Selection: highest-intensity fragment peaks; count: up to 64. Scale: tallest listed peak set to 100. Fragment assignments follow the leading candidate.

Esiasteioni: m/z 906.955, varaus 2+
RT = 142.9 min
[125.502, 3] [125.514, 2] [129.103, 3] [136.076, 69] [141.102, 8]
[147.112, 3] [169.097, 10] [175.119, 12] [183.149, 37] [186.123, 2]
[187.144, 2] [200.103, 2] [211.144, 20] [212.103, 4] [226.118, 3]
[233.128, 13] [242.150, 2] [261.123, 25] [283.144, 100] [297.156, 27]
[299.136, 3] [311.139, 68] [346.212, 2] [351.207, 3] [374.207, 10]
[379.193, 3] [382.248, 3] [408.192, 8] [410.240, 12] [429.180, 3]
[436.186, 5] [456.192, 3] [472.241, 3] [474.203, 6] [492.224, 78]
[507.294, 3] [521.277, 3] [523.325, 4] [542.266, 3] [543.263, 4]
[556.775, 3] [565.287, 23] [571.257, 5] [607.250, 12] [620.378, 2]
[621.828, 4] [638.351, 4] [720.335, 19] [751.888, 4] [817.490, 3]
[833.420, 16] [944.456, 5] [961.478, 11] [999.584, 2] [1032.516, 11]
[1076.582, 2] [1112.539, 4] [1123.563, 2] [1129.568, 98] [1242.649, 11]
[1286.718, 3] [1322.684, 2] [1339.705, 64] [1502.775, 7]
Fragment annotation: 175.12 (y1), 492.22 (y4), 607.25 (y5), 720.34 (y6), 833.42 (y7), 961.48 (y8), 1032.52 (y9), 1129.57 (y10), 565.29 (y10²⁺), 1242.65 (y11), 621.83 (y11²⁺), 1339.71 (y12), 1502.78 (y13), 751.89 (y13²⁺), 311.14 (b2), 474.20 (b3), 571.26 (b4), 944.46 (y8-NH3), 472.24 (y8-H2O²⁺), 1112.54 (y10-NH3), 556.78 (y10-NH3²⁺), 1322.68 (y12-NH3), 456.19 (b3-H2O), 283.14 (a2), 543.26 (a4), 141.10 (int(PA-CO)), 169.10 (int(PA)), 183.15 (int(PL-CO)), 200.10 (int(AQ)), 211.14 (int(PL)), 233.13 (int(YP-CO)), 242.15 (int(QI)), 261.12 (int(YP)), 297.16 (int(PAQ)), 374.21 (int(YPL)), 408.19 (int(FYP)), 410.24 (int(LPAQ)), 507.29 (int(PLPAQ)), 521.28 (int(FYPL)), 523.33 (int(PAQII)), 620.38 (int(PLPAQI)), 638.35 (int(PAQIID)), 136.08 (imm Y)
Best match: YFYPLPAQIIDGMER
Probability: 99%
Elemental formula: C85H125N19O23S | Calculated monoisotopic mass: 1811.8916 Da | Backbone bonds with an ion: 11 of 14 | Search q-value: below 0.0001 | From protein: Thioredoxin domain-containing protein (txdc-12.2, Q9N5S7) | Organism: Caenorhabditis elegans | Residues whose order the peaks leave open: Y1-F2, G12-E14

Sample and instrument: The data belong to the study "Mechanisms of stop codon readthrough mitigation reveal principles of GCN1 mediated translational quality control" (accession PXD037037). Species listed for the study: Caenorhabditis elegans and Homo sapiens. Protein digestion was performed with trypsin. The spectra come from Q Exactive HF, and fragmentation was by HCD.